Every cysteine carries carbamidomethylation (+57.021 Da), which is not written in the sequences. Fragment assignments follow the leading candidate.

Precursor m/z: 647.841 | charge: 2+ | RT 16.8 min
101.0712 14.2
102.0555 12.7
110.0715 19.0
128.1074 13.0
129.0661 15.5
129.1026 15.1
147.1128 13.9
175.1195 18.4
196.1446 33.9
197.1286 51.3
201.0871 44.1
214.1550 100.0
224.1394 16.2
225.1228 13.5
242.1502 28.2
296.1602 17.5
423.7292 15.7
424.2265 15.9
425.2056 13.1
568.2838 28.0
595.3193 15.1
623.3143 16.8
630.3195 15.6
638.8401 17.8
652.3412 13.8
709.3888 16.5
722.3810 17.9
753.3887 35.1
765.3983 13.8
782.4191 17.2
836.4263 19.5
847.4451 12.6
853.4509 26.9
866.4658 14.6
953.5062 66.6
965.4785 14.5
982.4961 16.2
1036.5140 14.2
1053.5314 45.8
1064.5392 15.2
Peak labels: [(568.2838, "y5"), (782.4191, "y7 +TL"), (853.4509, "y8 +A"), (982.4961, "y9 +E"), (1053.5314, "y10 +A"), (242.1502, "b2 +QI"), (201.0871, "y2-NH3"), (836.4263, "y8-NH3"), (1036.5140, "y10-NH3"), (224.1394, "b2-H2O"), (225.1228, "b2-NH3"), (296.1602, "b3-NH3"), (425.2056, "b4-NH3"), (709.3888, "b7-H2O"), (423.7292, "b8-H2O(2+)"), (101.0712, "a1"), (214.1550, "a2"), (638.8401, "p-H2O(2+)"), (102.0555, "immonium E"), (110.0715, "immonium H"), (424.2265, "b8-H2O(2+)+i")]
Ranked matches:
#1 QIAEATLHVNQA [90%]
PTMs: none
Chemical formula: C55H91N17O19
Monoisotopic mass: 1293.6677 Da
Explained intensity: 55%
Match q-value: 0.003

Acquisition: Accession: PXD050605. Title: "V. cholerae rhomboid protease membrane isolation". The biological source of the sample is Vibrio cholerae O1 biovar El Tor str. N16961. Conditions of this sample: strain: N16961; material: membrane fraction; fraction: gel band 10. Enzymatic digestion was performed using trypsin. The spectra were recorded on Orbitrap Fusion Lumos.